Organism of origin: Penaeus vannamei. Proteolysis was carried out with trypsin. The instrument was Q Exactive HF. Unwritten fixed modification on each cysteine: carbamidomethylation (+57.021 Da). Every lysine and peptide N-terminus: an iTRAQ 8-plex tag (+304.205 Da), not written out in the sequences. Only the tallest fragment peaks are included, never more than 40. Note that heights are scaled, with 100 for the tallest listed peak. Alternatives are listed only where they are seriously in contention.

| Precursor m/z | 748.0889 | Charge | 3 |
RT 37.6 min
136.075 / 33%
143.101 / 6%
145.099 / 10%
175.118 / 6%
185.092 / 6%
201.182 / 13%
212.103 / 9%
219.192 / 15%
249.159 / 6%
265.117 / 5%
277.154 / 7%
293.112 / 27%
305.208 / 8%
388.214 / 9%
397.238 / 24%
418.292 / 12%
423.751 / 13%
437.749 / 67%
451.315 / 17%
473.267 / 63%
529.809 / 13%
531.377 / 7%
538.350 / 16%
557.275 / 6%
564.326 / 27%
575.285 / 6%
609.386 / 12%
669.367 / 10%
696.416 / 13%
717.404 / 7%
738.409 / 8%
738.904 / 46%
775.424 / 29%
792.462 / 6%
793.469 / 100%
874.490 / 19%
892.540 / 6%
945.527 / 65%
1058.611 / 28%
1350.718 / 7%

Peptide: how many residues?
The peptide is 16 residues long.

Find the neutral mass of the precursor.
2241.245 Da; that is (m/z − 1.00728) times 3.

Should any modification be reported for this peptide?
No, none.

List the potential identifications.
1. STAPNVAIYEVPSASK [99%]

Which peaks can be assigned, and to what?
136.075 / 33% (imm(Y))
143.101 / 6% (unknown)
145.099 / 10% (unknown)
175.118 / 6% (unknown)
185.092 / 6% (internal PS)
201.182 / 13% (unknown)
212.103 / 9% (internal PN)
219.192 / 15% (unknown)
249.159 / 6% (internal IY-CO)
265.117 / 5% (internal YE-CO)
277.154 / 7% (internal IY)
293.112 / 27% (internal YE)
305.208 / 8% (unknown)
388.214 / 9% (unknown)
397.238 / 24% (y(5)^2)
418.292 / 12% (unknown)
423.751 / 13% (unknown)
437.749 / 67% (unknown)
451.315 / 17% (y(1))
473.267 / 63% (unknown)
529.809 / 13% (unknown)
531.377 / 7% (unknown)
538.350 / 16% (y(2))
557.275 / 6% (unknown)
564.326 / 27% (b(3))
575.285 / 6% (unknown)
609.386 / 12% (y(3))
669.367 / 10% (unknown)
696.416 / 13% (y(4))
717.404 / 7% (unknown)
738.409 / 8% (unknown)
738.904 / 46% (unknown)
775.424 / 29% (b(5))
792.462 / 6% (unknown)
793.469 / 100% (y(5))
874.490 / 19% (b(6))
892.540 / 6% (y(6))
945.527 / 65% (b(7))
1058.611 / 28% (b(8))
1350.718 / 7% (b(10))

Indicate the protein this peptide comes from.
Putative basement membrane-specific heparan sulfate proteoglycan core protein isoform X11 (C7M84_005268, A0A3R7SUV3), residues 1137 to 1152.

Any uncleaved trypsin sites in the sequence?
There are none.